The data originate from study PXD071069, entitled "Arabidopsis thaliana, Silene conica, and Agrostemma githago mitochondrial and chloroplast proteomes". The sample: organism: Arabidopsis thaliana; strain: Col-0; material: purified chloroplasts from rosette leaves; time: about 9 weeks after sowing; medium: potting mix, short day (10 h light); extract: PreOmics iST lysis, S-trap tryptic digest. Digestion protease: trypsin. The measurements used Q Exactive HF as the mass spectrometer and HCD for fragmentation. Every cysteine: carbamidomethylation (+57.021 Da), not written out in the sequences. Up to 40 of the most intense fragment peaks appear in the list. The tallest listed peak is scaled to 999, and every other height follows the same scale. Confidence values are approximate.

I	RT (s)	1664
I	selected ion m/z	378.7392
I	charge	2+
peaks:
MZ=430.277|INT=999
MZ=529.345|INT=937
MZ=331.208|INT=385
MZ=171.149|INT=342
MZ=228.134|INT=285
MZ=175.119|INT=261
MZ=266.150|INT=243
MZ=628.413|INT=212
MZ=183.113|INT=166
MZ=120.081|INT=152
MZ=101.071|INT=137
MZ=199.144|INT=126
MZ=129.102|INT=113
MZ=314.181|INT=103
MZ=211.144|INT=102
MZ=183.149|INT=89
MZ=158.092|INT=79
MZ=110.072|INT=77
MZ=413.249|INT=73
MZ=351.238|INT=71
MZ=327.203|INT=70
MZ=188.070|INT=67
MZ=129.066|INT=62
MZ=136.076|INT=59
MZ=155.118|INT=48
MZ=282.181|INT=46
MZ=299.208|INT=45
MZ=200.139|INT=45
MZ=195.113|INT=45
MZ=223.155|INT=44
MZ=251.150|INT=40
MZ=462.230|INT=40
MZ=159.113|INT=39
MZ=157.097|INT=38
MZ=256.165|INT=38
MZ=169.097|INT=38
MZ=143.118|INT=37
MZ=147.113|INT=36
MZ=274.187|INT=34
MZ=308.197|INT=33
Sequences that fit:
#1 GAVVVGVR (prob. 99%)
Formula: C33H61N11O9 | Precursor mass error: -2.0 ppm | Matched intensity: 75% | Backbone bonds with an ion: 6 of 7 | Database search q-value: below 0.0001 | Neutral mass: 755.464 Da | Residues whose order the peaks leave open: G1-A2
Interpreted peaks:
y1 +R: 175.119
y2 +V: 274.187
y3 +G: 331.208
y4 +V: 430.277
y5 +V: 529.345
y6 +V: 628.413
b2 +GA: 129.066
b3 +V: 228.134
b4 +V: 327.203
y1-NH3: 158.092
y3-NH3: 314.181
y4-NH3: 413.249
a2: 101.071
a3: 200.139
a4: 299.208
internal VG-CO: 129.102
internal VG: 157.097
internal VV-CO: 171.149
internal VV: 199.144
internal VVG: 256.165